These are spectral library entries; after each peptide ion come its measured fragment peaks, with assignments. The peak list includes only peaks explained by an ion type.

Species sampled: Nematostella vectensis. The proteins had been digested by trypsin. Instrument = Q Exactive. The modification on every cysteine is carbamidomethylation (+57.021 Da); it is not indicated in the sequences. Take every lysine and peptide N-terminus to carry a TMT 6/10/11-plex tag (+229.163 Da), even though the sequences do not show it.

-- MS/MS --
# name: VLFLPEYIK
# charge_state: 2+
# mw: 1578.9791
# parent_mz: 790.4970
# mass/charge  height  label
120.080  2  F immonium
136.075  3  Y immonium
199.107  2  int. PE-CO
227.101  7  int. PE
230.169  73  intact tag
233.163  3  int. LF-CO
261.158  4  int. LF
301.242  29  a1
329.237  55  b1
340.184  1  int. LPE
376.273  39  y1
390.164  9  int. PEY
414.325  7  a2
442.320  53  b2
489.357  15  y2
503.247  4  int. LPEY
561.393  11  a3
589.388  79  b3
652.419  21  y3
674.476  9  a4
702.471  48  b4
781.459  6  y4
860.501  2  y5-H2O
878.513  100  y5
900.569  1  a6
928.565  8  b6
991.597  17  y6
1063.631  3  a7
1091.627  6  b7
1138.664  16  y7
1204.712  3  b8
1251.749  17  y8
Confidence: very high

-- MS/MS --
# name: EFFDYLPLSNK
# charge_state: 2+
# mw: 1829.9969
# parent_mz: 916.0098
# mass/charge  height  label
102.055  3  E immonium
120.081  14  F immonium
136.075  12  Y immonium
183.149  5  int. LP-CO
201.123  3  int. LS
211.144  5  int. LP
230.170  100  intact tag
331.217  14  a1
359.212  33  b1
376.275  31  y1
410.170  4  int. FFD
478.285  9  a2
490.317  13  y2
506.281  17  b2
577.349  23  y3
625.352  7  a3
653.347  8  b3
690.435  5  y4
768.374  73  b4
770.457  3  y5-NH3
787.485  77  y5
900.571  12  y6
903.442  9  a5
931.437  46  b5
1016.525  8  a6
1044.521  35  b6
1063.635  14  y7
1178.658  7  y8
1254.660  3  b8
1325.727  4  y9
1472.790  5  y10
Confidence: very high

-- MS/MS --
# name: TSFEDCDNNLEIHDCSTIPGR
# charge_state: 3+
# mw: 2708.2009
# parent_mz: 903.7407
# mass/charge  height  label
102.055  6  E immonium
110.071  71  H immonium
133.043  12  C(cam) immonium
158.092  4  y1-NH3
175.119  29  y1
223.155  5  int. IH-CO
229.093  6  int. NN
230.170  16  intact tag
232.140  5  y2
251.150  9  int. IH
253.092  20  int. HD
276.064  8  int. DC
312.166  28  y3-NH3
329.192  93  y3
366.176  5  int. IHD
418.248  11  b2
442.277  11  y4
537.324  5  a3
543.325  8  y5
565.317  21  b3
630.356  14  y6
694.360  39  b4
790.386  59  y7
809.386  51  b5
905.413  61  y8
941.422  5  a6
969.417  12  b6
1024.460  5  y9-H2O
1042.471  100  y9
1066.431  4  b7-H2O
1084.443  35  b7
1125.963  5  b17-NH3²⁺
1155.555  33  y10
1198.486  18  b8
1266.593  5  y11-H2O
1267.564  4  y11-NH3
1284.600  27  y11
1295.503  10  b9-NH3
1312.528  47  b9
1397.682  6  y12
1408.595  4  b10-NH3
1425.612  25  b10
1537.628  8  b11-NH3
1554.654  21  b11
1667.738  10  b12
1919.823  8  b14
Confidence: very high